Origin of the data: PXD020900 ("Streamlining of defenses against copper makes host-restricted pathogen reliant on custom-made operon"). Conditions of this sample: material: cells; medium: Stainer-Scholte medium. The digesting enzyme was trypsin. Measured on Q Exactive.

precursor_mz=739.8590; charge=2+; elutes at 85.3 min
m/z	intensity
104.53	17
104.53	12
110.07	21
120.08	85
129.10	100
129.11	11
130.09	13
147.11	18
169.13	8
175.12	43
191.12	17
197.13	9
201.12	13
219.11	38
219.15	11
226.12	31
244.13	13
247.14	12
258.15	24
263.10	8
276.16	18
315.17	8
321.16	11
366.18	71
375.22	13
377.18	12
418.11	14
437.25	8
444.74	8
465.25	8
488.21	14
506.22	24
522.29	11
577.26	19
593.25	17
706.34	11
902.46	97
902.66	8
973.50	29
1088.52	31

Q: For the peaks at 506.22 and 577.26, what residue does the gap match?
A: They sit 71.04 apart, and that matches alanine (A) (residue mass 71.04).

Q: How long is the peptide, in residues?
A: A total of 13 residues.

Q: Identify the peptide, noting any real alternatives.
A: FDKDAPVLSESDR
Conf.: 99%
Other contenders: none

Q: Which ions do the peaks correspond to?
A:
- 175.12: y(1)
- 377.18: y(3)
- 593.25: y(5)
- 706.34: y(6)
- 902.46: y(8)
- 1088.52: y(10)
- 263.10: b(2)
- 506.22: b(4)
- 577.26: b(5)
- 973.50: b(9)
- 488.21: b(4)-H2O
- 169.13: int. PV-CO
- 197.13: int. PV
- 201.12: int. LS
- 244.13: int. DK
- 315.17: int. KDA
- 120.08: Imm-F

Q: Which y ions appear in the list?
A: y1, y3, y5, y6, y8 and y10.